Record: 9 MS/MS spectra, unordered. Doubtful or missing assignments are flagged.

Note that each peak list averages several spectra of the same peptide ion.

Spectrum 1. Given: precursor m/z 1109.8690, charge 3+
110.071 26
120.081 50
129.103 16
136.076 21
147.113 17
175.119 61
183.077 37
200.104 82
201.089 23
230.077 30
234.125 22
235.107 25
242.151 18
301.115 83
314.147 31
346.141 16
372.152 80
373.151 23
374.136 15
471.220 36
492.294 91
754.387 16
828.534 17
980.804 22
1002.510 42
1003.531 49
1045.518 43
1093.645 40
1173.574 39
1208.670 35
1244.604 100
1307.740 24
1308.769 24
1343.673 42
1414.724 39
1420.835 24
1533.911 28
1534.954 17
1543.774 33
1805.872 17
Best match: KM(ox)M(ox)PISGGFANKTQNFEAVAQYQFDFGLR
Assignment confidence: 85%
Could also be: other (15%)
What each peak is: 120.081 -> immonium F | 136.076 -> immonium Y | 175.119 -> y_1 | 242.151 -> internal-AVA | 492.294 -> y_4 | 754.387 -> y_6 | 1045.518 -> y_8 | 1173.574 -> y_9 | 1244.604 -> y_10 | 1343.673 -> y_11 | 1414.724 -> y_12 | 1543.774 -> y_13

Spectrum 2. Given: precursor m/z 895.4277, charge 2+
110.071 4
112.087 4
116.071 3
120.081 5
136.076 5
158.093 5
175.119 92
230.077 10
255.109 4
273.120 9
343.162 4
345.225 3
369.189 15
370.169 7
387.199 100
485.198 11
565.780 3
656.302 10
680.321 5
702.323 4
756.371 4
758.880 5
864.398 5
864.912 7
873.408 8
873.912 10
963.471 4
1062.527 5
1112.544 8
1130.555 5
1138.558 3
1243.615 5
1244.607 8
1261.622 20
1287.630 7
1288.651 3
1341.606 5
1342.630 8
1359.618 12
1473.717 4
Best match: NDLQGATLAIVPGDPDR plus a potassium ion in place of a proton (+37.956 Da), site not determined
Assignment confidence: 90%
Could also be: none close
Taxon: Escherichia coli
What each peak is: 112.087 -> immonium R-NH3 | 158.093 -> y_1-NH3 | 175.119 -> y_1 | 273.120 -> y_2-NH3 | 369.189 -> y_3-H2O | 370.169 -> y_3-NH3 | 387.199 -> y_3 | 485.198 -> y_4-NH3 | 656.302 -> y_6 | 1288.651 -> b_13

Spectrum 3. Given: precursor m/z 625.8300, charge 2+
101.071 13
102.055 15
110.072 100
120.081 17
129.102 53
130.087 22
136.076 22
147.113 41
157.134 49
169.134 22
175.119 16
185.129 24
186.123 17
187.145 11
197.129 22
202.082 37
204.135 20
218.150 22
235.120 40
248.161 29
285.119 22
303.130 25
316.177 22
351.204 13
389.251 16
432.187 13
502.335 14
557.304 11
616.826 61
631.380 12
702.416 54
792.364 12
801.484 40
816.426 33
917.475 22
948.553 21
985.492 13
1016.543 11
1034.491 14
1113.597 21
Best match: HPVTPWGVQ(deam)TK
Assignment confidence: 99%
Could also be: none close
Taxon: Escherichia coli
What each peak is: 110.072 -> immonium H | 129.102 -> y_1-H2O | 130.087 -> y_1-NH3 | 147.113 -> y_1 | 169.134 -> internal-PV-CO | 197.129 -> internal-PV | 235.120 -> b_2 | 248.161 -> y_2 | 316.177 -> b_3-H2O | 557.304 -> y_10²⁺ | 616.826 -> p-H2O²⁺ | 816.426 -> y_7 | 917.475 -> y_8 | 985.492 -> b_9-H2O | 1016.543 -> y_9 | 1113.597 -> y_10

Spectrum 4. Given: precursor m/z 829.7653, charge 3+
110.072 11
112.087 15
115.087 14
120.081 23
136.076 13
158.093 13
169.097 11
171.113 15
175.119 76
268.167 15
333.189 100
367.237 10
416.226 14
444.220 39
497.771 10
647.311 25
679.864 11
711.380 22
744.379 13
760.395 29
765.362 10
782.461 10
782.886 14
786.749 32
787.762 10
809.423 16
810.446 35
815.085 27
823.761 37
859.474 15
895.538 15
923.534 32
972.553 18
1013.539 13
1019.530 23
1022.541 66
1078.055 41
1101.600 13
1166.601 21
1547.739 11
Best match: EGTRPAVVIPTNEELVIAQDASR + a sodium ion in place of a proton (+21.982 Da) (site open)
Assignment confidence: 90%
Could also be: none close
Taxon: Escherichia coli
What each peak is: 112.087 -> immonium R-NH3 | 158.093 -> y_1-NH3 | 169.097 -> internal-PA | 171.113 -> internal-AV | 175.119 -> y_1 | 268.167 -> internal-PAV | 333.189 -> y_3 | 367.237 -> internal-PAVV | 416.226 -> a_4 | 444.220 -> b_4 | 647.311 -> y_6 | 711.380 -> b_7 | 760.395 -> y_7 | 782.461 -> a_8 | 782.886 -> y_14²⁺ | 786.749 -> y_22³⁺ | 810.446 -> b_8 | 823.761 -> p-H2O³⁺ | 895.538 -> a_9 | 923.534 -> b_9 | 972.553 -> y_9 | 1013.539 -> y_19-H2O²⁺ | 1022.541 -> y_19²⁺ | 1078.055 -> b_20²⁺ | 1547.739 -> y_14-NH3

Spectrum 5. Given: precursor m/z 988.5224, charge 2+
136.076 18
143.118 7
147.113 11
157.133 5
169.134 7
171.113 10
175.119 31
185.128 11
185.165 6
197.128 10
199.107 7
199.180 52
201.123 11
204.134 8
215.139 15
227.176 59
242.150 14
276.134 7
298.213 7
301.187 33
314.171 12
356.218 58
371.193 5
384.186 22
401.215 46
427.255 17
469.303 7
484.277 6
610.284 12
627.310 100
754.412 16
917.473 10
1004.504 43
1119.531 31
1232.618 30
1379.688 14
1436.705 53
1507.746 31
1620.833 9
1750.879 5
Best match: ILELAGFLDSYI(me)PEPER
Assignment confidence: 99%
Could also be: none close
What each peak is: 136.076 -> immonium Y | 157.133 -> internal-LA-CO | 175.119 -> y_1 | 185.128 -> internal-LA | 199.180 -> a_2 | 227.176 -> b_2 | 242.150 -> internal-LAG | 276.134 -> internal-AGF | 314.171 -> internal-ELA | 356.218 -> b_3 | 371.193 -> internal-ELAG | 384.186 -> y_3-NH3 | 401.215 -> y_3 | 427.255 -> internal-LELA | 469.303 -> b_4 | 610.284 -> y_5-NH3 | 627.310 -> y_5 | 754.412 -> y_6 | 917.473 -> y_7 | 1004.504 -> y_8 | 1119.531 -> y_9 | 1232.618 -> y_10 | 1379.688 -> y_11 | 1436.705 -> y_12 | 1507.746 -> y_13 | 1620.833 -> y_14

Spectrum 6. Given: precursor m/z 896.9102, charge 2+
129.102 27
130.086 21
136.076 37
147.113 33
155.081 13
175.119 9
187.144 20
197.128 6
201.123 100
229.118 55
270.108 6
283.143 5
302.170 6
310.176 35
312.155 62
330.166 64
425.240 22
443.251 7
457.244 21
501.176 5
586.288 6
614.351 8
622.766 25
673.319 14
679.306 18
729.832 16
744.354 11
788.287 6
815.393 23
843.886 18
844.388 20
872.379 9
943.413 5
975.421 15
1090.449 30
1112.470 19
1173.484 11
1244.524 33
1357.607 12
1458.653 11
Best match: DITLA(me3)M(ox)DC(cam)AASEFYK
Assignment confidence: 99%
Could also be: none close
Taxon: Escherichia coli
What each peak is: 129.102 -> y_1-H2O | 130.086 -> y_1-NH3 | 136.076 -> immonium Y | 147.113 -> y_1 | 201.123 -> a_2 | 229.118 -> b_2 | 302.170 -> a_3 | 310.176 -> y_2 | 312.155 -> b_3-H2O | 330.166 -> b_3 | 425.240 -> b_4-H2O | 443.251 -> b_4 | 457.244 -> y_3 | 586.288 -> y_4 | 673.319 -> y_5 | 744.354 -> y_6 | 815.393 -> y_7 | 975.421 -> y_8 | 1090.449 -> y_9 | 1173.484 -> y_10-CH4SO

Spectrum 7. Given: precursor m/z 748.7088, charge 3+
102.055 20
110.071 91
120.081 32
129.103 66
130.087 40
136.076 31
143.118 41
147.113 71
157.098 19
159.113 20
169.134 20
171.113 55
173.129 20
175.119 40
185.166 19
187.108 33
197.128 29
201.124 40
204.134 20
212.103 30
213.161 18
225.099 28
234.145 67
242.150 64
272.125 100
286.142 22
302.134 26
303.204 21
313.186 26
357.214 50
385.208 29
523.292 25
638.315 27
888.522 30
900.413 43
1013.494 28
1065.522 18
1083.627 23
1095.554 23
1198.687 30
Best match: ISHGQVDLSELGPNADELLSK plus a sodium ion in place of a proton (+21.982 Da), site not determined
Assignment confidence: 60%
Could also be: other (40%)
What each peak is: 102.055 -> immonium E | 110.071 -> immonium H | 129.103 -> y_1-H2O | 130.087 -> y_1-NH3 | 147.113 -> y_1 | 173.129 -> a_2 | 201.124 -> b_2 | 234.145 -> y_2 | 1013.494 -> y_19-H2O²⁺ | 1065.522 -> y_10

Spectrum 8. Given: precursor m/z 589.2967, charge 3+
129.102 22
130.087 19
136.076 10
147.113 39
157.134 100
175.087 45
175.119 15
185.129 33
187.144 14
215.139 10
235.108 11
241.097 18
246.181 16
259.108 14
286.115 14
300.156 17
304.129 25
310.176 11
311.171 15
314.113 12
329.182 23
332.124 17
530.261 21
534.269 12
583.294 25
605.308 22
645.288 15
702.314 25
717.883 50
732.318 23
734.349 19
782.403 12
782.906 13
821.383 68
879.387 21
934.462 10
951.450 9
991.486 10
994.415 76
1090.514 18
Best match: W(ox)EGITRPYSAEDVVK
Assignment confidence: 90%
Could also be: none close
Taxon: Escherichia coli
What each peak is: 129.102 -> y_1-H2O | 130.087 -> y_1-NH3 | 136.076 -> immonium Y | 147.113 -> y_1 | 175.087 -> a_1 | 246.181 -> y_2 | 300.156 -> internal-EGI | 304.129 -> a_2 | 314.113 -> b_2-H2O | 332.124 -> b_2 | 583.294 -> p-H2O³⁺ | 645.288 -> b_11-NH3²⁺ | 702.314 -> b_12-H2O²⁺ | 717.883 -> y_13²⁺ | 782.403 -> y_14²⁺ | 782.906 -> y_14²⁺ 13C

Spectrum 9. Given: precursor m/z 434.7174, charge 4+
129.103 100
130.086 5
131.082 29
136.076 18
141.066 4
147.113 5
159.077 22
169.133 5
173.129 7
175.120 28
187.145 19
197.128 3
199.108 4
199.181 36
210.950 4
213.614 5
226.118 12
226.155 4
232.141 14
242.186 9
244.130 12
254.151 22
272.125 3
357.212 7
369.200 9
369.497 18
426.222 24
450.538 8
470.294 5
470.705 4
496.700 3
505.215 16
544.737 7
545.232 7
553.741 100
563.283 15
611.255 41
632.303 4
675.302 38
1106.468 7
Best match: GTLIKDPCNKCHGHGR
Assignment confidence: 90%
Could also be: none close
Taxon: Escherichia coli
What each peak is: 131.082 -> a_2 | 141.066 -> b_2-H2O | 159.077 -> b_2 | 175.120 -> y_1 | 213.614 -> y_4²⁺ | 232.141 -> y_2 | 254.151 -> b_3-H2O | 357.212 -> internal-IKD | 369.200 -> y_3 | 426.222 -> y_4 | 470.294 -> internal-LIKD | 563.283 -> y_5

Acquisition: The sample was sourced from Escherichia coli. Fragmentation method: HCD.